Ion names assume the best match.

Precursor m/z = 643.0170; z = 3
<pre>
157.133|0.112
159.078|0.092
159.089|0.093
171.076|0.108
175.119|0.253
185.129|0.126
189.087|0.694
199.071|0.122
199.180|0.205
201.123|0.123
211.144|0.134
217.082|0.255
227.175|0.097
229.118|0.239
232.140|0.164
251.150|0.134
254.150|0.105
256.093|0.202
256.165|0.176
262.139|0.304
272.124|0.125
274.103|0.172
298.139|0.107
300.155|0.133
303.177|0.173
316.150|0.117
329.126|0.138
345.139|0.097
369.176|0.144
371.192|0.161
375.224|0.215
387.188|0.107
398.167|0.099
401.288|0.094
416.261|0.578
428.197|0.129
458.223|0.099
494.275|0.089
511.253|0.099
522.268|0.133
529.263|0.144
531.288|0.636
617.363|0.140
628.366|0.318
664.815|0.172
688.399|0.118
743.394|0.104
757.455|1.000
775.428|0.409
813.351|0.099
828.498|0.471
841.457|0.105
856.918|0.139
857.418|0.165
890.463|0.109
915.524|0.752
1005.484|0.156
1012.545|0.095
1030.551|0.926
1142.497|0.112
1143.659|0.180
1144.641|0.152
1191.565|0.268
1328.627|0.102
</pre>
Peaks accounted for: 175.119 = y1+ +R, 401.288 = y3+ +LL, 617.363 = y5+ +TD, 688.399 = y6+ +A, 775.428 = y7+ +S, 1144.641 = y11+, 227.175 = b2+ +LI, 199.180 = a2+
Best match: LIPC[+57.0215]AVEAGQISATDLLR
ID confidence: 90%
Calculated monoisotopic mass: 1926.0244 Da
Cleavages seen: 7 of 17
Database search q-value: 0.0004
Observed mass: 1926.029 Da

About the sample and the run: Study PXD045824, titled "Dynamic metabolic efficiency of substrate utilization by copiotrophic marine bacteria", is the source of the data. Species in the dataset: Alteromonas macleodii and Ruegeria pomeroyi DSS-3. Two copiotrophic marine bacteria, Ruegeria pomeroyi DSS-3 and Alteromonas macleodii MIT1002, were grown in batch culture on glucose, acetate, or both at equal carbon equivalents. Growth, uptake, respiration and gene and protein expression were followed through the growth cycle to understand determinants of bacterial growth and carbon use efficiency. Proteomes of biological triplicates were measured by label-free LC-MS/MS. Experimental condition: strain: DSS-3; material: cells; medium: acetate. The digestion used trypsin. For these measurements the instrument was Orbitrap Fusion.